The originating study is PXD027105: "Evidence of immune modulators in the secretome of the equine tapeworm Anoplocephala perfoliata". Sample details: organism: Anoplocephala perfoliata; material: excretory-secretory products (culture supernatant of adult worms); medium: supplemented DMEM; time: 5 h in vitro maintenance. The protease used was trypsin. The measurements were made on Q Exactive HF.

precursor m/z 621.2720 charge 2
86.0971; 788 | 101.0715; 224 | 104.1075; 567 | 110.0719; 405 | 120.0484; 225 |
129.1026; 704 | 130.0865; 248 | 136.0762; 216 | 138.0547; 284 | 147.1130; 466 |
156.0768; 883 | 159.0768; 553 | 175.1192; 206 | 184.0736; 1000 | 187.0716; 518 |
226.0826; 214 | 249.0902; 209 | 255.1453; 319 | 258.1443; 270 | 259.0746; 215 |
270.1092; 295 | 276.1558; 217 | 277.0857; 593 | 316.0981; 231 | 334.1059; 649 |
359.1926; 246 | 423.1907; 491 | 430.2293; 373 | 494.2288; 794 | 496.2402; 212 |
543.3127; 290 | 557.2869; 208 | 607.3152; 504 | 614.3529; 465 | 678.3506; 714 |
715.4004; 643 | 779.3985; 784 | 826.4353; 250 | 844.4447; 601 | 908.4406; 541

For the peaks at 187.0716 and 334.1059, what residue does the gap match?
A difference of 147.0343 is observed; it matches methionine (M) with oxidation, residue mass 147.0354.

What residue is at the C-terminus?
Lysine, written K.

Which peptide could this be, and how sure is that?
* DAM(ox)ETALAM(ox)EK [firm]

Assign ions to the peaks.
86.0971,immonium L/I
129.1026,y1-18
130.0865,y1-17
147.1130,y1
159.0768,a2
187.0716,b2
249.0902,int M(ox)E-28
258.1443,y2-18
259.0746,int M(ox)E-18
270.1092,b3-64
276.1558,y2
277.0857,int M(ox)E
316.0981,b3-18
334.1059,b3
359.1926,y3-64
423.1907,y3
430.2293,y4-64
494.2288,y4
543.3127,y5-64
607.3152,y5
614.3529,y6-64
678.3506,y6
715.4004,y7-64
779.3985,y7
844.4447,y8-64
908.4406,y8